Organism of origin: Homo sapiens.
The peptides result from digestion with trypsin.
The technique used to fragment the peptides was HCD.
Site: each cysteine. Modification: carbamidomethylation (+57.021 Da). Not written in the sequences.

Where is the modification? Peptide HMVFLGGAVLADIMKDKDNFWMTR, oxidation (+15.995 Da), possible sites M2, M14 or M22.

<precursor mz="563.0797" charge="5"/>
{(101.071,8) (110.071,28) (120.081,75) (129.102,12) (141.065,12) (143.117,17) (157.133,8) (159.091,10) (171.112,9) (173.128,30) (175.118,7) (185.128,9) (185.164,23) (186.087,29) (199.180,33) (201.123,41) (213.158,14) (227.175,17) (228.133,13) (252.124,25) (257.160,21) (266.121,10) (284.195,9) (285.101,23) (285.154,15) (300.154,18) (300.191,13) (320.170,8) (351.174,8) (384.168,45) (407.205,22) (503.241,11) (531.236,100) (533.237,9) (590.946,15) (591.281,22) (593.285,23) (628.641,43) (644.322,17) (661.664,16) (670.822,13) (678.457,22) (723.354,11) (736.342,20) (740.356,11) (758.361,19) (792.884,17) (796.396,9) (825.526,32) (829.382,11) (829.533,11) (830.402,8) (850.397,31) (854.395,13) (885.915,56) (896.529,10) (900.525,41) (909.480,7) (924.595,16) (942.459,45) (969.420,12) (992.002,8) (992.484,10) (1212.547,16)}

The location is M2: HM[+15.9949]VFLGGAVLADIMKDKDNFWMTR. The observation of b4 at 531.236, y14^2 at 885.915 and y15^2 at 942.459 is consistent with M2 and inconsistent with M14. The site that agrees with b4 at 531.236, y14^2 at 885.915 and y15^2 at 942.459 is M2 and not M22.

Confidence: confident, 99%
Fragment assignments: 110.071 immonium H | 120.081 immonium F | 143.117 internal LG-CO | 157.133 internal LA-CO | 159.091 immonium W | 171.112 internal LG | 175.118 y1 | 185.128 internal LA | 185.164 internal VL-CO | 186.087 internal GGA | 213.158 internal VL | 228.133 internal LGG | 266.121 b4^2 | 284.195 internal AVL | 285.101 b2 | 285.154 internal GGAV | 300.154 internal LAD | 320.170 b3-CH4SO | 351.174 b6^2 | 384.168 b3 | 407.205 y3 | 503.241 a4 | 531.236 b4 | 590.946 y14^3 | 591.281 y14^3 13C | 593.285 y4 | 628.641 y15^3 | 644.322 b5 | 661.664 y16^3 | 670.822 y10^2 | 723.354 y19^3 | 736.342 y11^2 | 740.356 y5 | 758.361 b7 | 792.884 y12^2 | 850.397 y13^2 | 854.395 y6 | 885.915 y14^2 | 942.459 y15^2 | 969.420 y7 | 1212.547 y9